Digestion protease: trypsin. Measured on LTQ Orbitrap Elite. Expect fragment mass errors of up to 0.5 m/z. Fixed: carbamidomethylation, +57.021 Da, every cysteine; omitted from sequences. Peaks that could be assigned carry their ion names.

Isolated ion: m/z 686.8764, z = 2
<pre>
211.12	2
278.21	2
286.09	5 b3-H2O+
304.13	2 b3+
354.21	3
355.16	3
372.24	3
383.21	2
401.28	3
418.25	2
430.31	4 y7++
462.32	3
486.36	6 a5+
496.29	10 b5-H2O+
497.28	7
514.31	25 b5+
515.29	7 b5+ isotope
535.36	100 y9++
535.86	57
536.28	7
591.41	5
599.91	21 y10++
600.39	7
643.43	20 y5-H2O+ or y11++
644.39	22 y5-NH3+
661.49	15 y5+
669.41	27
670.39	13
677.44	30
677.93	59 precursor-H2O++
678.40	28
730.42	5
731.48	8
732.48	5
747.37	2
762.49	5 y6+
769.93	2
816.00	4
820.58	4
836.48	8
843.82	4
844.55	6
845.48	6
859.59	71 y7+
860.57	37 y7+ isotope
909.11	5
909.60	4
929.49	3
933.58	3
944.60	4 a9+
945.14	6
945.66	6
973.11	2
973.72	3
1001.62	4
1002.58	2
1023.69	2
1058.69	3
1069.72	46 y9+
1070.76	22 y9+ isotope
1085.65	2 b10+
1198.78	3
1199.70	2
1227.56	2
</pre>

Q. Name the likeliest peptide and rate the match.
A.
1. SSEPLPTPYLLR: near certain, 99%

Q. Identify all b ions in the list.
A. b3, b5 and b10.

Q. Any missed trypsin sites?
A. None present.